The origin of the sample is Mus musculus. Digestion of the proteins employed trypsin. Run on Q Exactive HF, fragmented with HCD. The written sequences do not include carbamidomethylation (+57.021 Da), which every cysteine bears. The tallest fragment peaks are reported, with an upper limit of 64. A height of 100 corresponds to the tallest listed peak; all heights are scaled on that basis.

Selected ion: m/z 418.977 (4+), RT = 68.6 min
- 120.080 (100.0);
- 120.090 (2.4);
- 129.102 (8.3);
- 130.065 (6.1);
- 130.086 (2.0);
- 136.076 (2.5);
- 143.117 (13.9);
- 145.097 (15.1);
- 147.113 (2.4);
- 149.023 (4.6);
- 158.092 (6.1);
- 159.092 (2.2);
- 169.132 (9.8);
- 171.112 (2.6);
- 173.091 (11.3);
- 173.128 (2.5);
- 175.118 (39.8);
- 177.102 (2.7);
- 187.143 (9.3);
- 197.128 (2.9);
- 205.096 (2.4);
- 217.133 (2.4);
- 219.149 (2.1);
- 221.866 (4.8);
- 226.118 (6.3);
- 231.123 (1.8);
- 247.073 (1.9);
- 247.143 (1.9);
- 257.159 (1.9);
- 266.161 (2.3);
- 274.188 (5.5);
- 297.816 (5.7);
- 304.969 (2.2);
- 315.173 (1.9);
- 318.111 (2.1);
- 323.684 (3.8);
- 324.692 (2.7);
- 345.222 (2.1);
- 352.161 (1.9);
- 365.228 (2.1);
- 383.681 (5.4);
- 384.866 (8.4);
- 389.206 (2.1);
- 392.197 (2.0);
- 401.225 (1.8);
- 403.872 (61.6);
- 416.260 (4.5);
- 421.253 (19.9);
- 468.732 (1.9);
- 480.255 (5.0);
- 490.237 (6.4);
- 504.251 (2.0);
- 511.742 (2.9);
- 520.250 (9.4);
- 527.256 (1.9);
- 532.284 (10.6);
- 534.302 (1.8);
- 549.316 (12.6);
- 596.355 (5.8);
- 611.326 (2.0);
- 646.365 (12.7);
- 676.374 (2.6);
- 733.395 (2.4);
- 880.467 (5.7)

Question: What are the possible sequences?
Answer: KHVDPVFGFPQFVR
How sure: almost certain

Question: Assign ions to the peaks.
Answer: y1+ at 175.118 | y2+ at 274.188 | y3+ at 421.253 | y4+ at 549.316 | y5+ at 646.365 | y5++ at 323.684 | b2+ at 266.161 | b3+ at 365.228 | b4+ at 480.255 | b6+ at 676.374 | b8+ at 880.467 | y1-NH3+ at 158.092 | y2-NH3+ at 257.159 | y4-NH3+ at 532.284 | y5-NH3++ at 315.173 | internal PV-CO at 169.132 | internal FG-CO at 177.102 | internal PV at 197.128 | internal FG at 205.096 | internal VF-CO at 219.149 | internal PQ at 226.118 | internal VF at 247.143 | internal HVD at 352.161 | internal FPQF at 520.250 | imm. F at 120.080

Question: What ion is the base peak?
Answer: The ion observed at m/z 120.080 is imm. F. It represents the immonium ion of phenylalanine.

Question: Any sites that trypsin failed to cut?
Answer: It contains 1, located after K1.

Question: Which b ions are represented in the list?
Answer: b2, b3, b4, b6 and b8.

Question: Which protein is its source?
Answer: Ribonuclease H2 subunit A (Rnaseh2a, Q9CWY8), residues 223 to 236.